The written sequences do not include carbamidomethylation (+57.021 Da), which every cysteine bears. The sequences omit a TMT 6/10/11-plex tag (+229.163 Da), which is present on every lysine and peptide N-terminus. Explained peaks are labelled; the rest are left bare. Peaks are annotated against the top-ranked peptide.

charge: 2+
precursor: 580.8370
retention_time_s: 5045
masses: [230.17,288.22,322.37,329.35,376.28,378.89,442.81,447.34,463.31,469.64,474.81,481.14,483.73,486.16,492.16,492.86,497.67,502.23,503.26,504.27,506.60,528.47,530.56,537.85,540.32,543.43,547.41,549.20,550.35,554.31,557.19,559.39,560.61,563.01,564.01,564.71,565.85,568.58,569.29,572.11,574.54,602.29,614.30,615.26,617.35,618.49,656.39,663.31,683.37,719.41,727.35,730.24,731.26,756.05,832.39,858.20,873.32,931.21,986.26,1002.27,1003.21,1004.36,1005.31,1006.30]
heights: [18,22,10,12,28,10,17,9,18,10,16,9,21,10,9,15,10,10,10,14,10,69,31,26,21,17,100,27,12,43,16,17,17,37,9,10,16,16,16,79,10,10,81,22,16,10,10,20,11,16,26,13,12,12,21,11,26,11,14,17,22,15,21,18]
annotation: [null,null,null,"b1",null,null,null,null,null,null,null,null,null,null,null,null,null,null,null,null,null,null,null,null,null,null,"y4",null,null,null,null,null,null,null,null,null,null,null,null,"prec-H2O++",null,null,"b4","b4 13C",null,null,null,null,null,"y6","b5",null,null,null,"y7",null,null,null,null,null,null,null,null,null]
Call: VIGDLMQR
Reliability: probable
Also possible: none
Modifications: only the fixed ones
Formula: C47[13C]4H90N13[15N]O14S
Theoretical neutral mass: 1159.6586 Da
Intensity explained: 27%
Protein: FHF complex subunit HOOK-interacting protein 2B (FHIP2B, Q86V87)
Protein positions: 665-672
Taxon: Homo sapiens
Observed mass: 1159.659 Da
Residues the ladder does not order: G3-D4, M6-R8

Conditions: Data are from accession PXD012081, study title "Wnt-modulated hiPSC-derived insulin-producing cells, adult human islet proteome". The sample originates from Homo sapiens. Experimental condition: run type: fraction series; material: hiPSC-derived pancreatic endocrine cells and adult pancreatic islets (mixed in TMT pool); extract: basic pH reversed-phase peptide fraction. Peptides were generated by digestion with trypsin. Which instrument and fragmentation? Orbitrap Fusion and CID. Fragments were measured at unit resolution, so match them within 0.5 m/z.